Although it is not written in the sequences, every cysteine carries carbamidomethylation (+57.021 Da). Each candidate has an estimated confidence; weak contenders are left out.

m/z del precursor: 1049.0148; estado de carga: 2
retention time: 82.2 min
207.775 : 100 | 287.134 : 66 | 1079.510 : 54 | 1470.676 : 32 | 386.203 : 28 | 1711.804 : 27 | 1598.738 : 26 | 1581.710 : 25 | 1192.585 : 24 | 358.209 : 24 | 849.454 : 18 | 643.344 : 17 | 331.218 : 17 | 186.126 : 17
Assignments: 358.209 [y3 +NPK] | 849.454 [y7] | 1079.510 [y9 +DD] | 1192.585 [y10 +L] | 1470.676 [y12 +DY] | 1598.738 [y13 +Q] | 1711.804 [y14 +L] | 287.134 [b3 +TAN] | 386.203 [b4 +V] | 1581.710 [y13-NH3]
Proposed sequence: TANVLQDYLDDYNLTNPK, 90%
Chemical formula: C92H141N23O33; Theoretical neutral mass: 2096.0062 Da; Bonds covered: 8 of 17; Organism: Homo sapiens; Precursor neutral mass: 2096.015 Da

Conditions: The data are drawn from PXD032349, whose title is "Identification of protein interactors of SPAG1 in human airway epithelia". The sample comes from Homo sapiens. Proteolytic enzyme: trypsin. Fragment spectra were generated by HCD and measured on Q Exactive HF.